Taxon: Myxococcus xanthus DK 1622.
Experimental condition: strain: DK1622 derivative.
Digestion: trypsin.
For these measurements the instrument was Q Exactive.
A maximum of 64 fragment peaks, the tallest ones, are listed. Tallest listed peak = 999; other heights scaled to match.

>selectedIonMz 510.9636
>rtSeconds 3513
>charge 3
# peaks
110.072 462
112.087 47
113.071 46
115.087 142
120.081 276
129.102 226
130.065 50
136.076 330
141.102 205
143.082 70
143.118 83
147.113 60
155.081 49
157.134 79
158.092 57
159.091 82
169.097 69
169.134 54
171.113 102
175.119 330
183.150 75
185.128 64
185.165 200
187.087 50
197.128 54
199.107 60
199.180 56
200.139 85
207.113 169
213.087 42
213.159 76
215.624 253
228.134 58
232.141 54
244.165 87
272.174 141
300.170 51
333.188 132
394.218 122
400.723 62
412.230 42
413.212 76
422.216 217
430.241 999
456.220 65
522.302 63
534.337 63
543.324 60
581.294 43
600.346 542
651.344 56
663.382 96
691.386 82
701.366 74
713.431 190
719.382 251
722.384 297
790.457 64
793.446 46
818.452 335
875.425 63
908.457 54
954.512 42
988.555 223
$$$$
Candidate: AAAAHPSLVLGLPTGR
ID confidence: confident
Chemical formula: C68H115N21O19 | Calculated mass: 1529.8678 Da | Precursor error: +0.8 ppm | Share of listed intensity explained: 63% | Bond coverage: 10 of 15 | Organism: Myxococcus xanthus | Precursor neutral mass: 1529.869 Da | Order not fixed by the main ion series: A3-H5, P6-L8
Peak annotations: 110.072: imm(H) | 112.087: imm(R-NH3) | 115.087: a2 | 143.082: b2 | 143.118: int. LG-CO | 158.092: y1-NH3 | 171.113: int. LG | 175.119: y1 | 185.165: int. LV-CO | 199.107: int. PT | 207.113: y4-NH3²⁺ | 213.159: int. LV | 215.624: y4²⁺ | 232.141: y2 | 333.188: y3 | 394.218: a5 | 400.723: b9-H2O²⁺ | 412.230: y4-H2O | 413.212: y4-NH3 | 422.216: b5 | 430.241: y4 | 543.324: y5 | 600.346: y6 | 691.386: a8 | 713.431: y7 | 719.382: b8 | 790.457: a9 | 818.452: b9 | 988.555: b11